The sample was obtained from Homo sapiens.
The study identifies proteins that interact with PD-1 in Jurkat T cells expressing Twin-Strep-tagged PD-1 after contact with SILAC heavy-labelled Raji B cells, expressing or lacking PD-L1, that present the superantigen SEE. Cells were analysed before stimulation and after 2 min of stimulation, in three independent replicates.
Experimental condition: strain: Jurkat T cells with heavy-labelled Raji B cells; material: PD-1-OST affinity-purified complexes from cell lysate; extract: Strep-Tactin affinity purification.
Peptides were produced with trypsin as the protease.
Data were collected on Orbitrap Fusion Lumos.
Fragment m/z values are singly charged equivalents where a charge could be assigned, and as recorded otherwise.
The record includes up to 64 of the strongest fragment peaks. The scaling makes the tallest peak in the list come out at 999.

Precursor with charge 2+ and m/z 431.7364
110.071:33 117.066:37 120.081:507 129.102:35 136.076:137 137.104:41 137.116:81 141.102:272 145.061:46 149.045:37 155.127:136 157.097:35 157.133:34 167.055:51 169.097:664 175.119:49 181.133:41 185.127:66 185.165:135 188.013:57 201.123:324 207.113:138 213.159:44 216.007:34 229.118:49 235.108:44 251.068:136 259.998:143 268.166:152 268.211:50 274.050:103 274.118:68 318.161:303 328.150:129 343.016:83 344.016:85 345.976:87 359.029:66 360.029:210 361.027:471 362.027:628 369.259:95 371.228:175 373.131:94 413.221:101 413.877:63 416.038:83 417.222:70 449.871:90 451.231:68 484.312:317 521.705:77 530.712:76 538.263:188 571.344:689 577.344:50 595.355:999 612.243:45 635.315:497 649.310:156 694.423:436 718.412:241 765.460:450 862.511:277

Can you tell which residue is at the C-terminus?
That is arginine (R).

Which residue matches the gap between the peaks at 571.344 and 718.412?
A difference of 147.068 is observed; it matches phenylalanine (F), residue mass 147.068.

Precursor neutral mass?
861.458 Da, from (m/z − 1.00728) × 2.

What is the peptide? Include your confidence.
{"GSFSLSVR[Label:13C(6)15N(4)]": "99%"}

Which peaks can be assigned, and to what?
117.066 → a(2)
120.081 → imm(F)
145.061 → b(2)
185.127 → y(1)
274.118 → b(3)-H2O
371.228 → y(3)
484.312 → y(4)
571.344 → y(5)
718.412 → y(6)

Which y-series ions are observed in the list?
y1, y3, y4, y5 and y6.

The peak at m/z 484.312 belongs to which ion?
m/z 484.312 is assigned as y(4), that is, the last 4 residues (LSVR), charge 1+.